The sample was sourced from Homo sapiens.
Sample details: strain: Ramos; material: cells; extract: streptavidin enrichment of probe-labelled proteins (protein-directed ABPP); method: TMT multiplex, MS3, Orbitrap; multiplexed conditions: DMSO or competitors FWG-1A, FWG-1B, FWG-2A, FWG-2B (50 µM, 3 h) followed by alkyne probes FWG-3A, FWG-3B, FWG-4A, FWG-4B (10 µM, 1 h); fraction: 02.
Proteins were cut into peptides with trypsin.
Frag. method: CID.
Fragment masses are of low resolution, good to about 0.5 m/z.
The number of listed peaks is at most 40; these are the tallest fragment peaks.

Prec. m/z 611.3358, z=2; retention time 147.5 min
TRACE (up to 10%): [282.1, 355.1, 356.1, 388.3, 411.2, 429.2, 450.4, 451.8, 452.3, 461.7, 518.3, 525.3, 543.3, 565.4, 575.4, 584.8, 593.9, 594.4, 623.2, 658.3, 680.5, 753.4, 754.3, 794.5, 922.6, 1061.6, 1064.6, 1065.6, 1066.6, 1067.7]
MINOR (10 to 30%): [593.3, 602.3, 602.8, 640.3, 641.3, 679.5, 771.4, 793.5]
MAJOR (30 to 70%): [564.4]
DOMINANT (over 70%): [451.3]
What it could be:
- EGLENDLK[TMTpro] | firm
Formula: C46[13C]7H89N11[15N]2O19
Calculated monoisotopic mass: 1220.6573 Da
Share of listed intensity explained: 72%
Backbone bonds with an ion: 6 of 7
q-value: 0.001
Observed mass: 1220.657 Da
Order taken from the database: E1-G2
Fragment ions: y1 451.3; y2 564.4; y3 679.5; y4 793.5; y5 922.6; y5(2+) 461.7; y6(2+) 518.3; b4 429.2; b5 543.3; b6 658.3; b7 771.4; y4-H2O(2+) 388.3; b3-H2O 282.1; b4-H2O 411.2; b5-H2O 525.3; b6-H2O 640.3; b7-H2O 753.4; b7-NH3 754.3; precursor-H2O(2+) 602.3; y2+i 565.4; y3+i 680.5; y4+i 794.5